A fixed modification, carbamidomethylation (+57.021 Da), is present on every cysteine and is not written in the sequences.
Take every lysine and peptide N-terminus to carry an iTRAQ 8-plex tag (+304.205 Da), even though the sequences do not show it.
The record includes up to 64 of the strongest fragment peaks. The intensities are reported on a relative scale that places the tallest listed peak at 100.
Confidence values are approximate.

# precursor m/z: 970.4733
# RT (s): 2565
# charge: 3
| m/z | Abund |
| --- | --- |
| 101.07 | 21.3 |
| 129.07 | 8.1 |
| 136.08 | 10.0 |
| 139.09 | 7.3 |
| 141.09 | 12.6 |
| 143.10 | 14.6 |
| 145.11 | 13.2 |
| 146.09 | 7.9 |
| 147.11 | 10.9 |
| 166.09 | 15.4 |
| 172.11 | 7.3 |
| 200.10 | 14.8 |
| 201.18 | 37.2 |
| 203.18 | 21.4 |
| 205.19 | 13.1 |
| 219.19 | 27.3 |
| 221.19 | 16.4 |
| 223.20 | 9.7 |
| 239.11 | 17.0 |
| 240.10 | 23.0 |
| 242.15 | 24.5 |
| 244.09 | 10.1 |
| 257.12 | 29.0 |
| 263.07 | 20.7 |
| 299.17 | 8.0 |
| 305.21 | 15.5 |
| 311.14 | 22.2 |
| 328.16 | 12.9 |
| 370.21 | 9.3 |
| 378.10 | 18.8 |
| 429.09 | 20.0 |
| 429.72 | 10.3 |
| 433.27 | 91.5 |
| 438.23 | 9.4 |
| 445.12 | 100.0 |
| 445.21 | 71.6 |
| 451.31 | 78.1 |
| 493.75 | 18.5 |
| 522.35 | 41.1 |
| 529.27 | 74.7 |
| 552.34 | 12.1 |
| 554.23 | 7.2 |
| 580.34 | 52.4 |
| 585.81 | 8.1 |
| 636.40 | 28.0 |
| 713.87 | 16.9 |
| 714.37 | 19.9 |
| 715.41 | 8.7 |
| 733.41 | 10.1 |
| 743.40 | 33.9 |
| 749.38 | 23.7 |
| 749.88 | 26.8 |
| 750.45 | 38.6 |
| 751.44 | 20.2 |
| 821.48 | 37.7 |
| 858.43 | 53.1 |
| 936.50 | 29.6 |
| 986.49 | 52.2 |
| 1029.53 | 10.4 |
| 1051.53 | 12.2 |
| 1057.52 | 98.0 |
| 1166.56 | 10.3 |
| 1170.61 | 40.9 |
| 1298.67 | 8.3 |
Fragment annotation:
- y1, 451.31
- y2, 522.35
- y3, 636.40
- y4, 750.45
- y5, 821.48
- y6, 936.50
- y7, 1051.53
- y8, 1166.56
- b1, 433.27
- b2, 580.34
- b3, 743.40
- b4, 858.43
- b5, 986.49
- b6, 1057.52
- b7, 1170.61
- b8, 1298.67
- y4-NH3, 733.41
- a2, 552.34
- a3, 715.41
- a6, 1029.53
- QA-CO internal, 172.11
- QA internal, 200.10
- LQ internal, 242.15
- DQ internal, 244.09
- QQ internal, 257.12
- M[Oxidation]D internal, 263.07
- QAV internal, 299.17
- FY internal, 311.14
- QQA internal, 328.16
- LQQ internal, 370.21
- M[Oxidation]DD internal, 378.10
- FYDQ internal, 554.23
- immonium Q, 101.07
- immonium Y, 136.08
- tag ion, 305.21
- y4 M+1, 751.44
ID: QFYDQALQQAVM[Oxidation]DDDANNAK (confidence 99%)
Formula: C110[13C]14H193N33[15N]2O43S
Calculated monoisotopic mass: 2908.4123 Da
Mass error: -4.9 ppm
Backbone bonds with an ion: 16 of 19
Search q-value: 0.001
Order not shown by the fragments: Q9-M12

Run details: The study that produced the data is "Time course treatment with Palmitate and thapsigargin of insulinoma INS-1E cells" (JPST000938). The sample under study is from Rattus rattus. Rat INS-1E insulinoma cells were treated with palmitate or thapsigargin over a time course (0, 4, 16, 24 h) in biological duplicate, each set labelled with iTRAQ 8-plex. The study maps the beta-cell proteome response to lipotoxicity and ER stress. Sample details: material: INS-1E insulinoma cells; strain: INS-1E. Digestion of the proteins employed trypsin. Data were collected with HCD fragmentation on LTQ Orbitrap Velos.